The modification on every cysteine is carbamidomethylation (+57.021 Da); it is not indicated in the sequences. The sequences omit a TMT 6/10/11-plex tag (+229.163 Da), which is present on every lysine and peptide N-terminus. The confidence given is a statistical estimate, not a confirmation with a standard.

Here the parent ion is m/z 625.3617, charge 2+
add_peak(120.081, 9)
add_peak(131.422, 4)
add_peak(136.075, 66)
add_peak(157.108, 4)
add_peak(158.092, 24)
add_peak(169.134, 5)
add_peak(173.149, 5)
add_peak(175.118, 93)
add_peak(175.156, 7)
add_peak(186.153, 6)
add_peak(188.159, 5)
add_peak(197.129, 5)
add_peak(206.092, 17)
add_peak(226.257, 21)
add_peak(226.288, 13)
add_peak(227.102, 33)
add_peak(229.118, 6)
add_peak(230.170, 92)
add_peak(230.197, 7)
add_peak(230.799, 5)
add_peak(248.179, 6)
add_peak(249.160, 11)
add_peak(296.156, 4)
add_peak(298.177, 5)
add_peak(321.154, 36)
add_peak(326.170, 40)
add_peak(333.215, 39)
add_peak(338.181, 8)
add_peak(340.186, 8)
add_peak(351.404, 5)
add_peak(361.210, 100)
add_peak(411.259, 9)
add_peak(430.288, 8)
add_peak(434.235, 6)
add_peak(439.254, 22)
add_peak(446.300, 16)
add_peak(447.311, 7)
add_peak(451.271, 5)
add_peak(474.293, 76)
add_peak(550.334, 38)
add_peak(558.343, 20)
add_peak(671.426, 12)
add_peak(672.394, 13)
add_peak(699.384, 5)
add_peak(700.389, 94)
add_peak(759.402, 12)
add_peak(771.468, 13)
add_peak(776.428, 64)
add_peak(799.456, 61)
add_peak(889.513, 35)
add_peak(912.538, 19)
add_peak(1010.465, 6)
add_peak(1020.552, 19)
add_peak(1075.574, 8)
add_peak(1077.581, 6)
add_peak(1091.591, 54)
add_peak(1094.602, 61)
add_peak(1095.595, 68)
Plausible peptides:
1. MLPEVLYR: 99%
Modifications: only the fixed ones | Theoretical neutral mass: 1248.7103 Da | Error: -1.2 ppm | Intensity explained: 69% | Backbone bonds with an ion: 6 of 7 | Protein: Leucine-rich repeat-containing protein 40 (LRRC40, Q9H9A6) | Taxon: Homo sapiens
Assignments: 361.210 b1, 700.389 b4, 175.118 y1, 230.170 cleaved tag, 474.293 b2, 136.075 imm(Y), 776.428 y6, 799.456 b5, 326.170 int PEV, 333.215 a1, 550.334 y4, 321.154 y2-NH3, 889.513 y7, 227.102 int PE, 158.092 y1-NH3, 439.254 int LPEV, 912.538 b6, 446.300 a2, 672.394 a4, 759.402 y6-NH3, 338.181 y2, 340.186 int LPE, 434.235 y3-NH3, 229.118 int EV, 157.108 y1-H2O

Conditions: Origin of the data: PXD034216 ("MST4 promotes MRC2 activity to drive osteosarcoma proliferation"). The sample was prepared from Homo sapiens. The sample: strain: SaOS-2; material: osteosarcoma cells; tmt mix: MST4 overexpression and empty vector control, three replicates each. The protein sample was treated with trypsin for digestion. MS/MS on Orbitrap Fusion, fragmentation by HCD.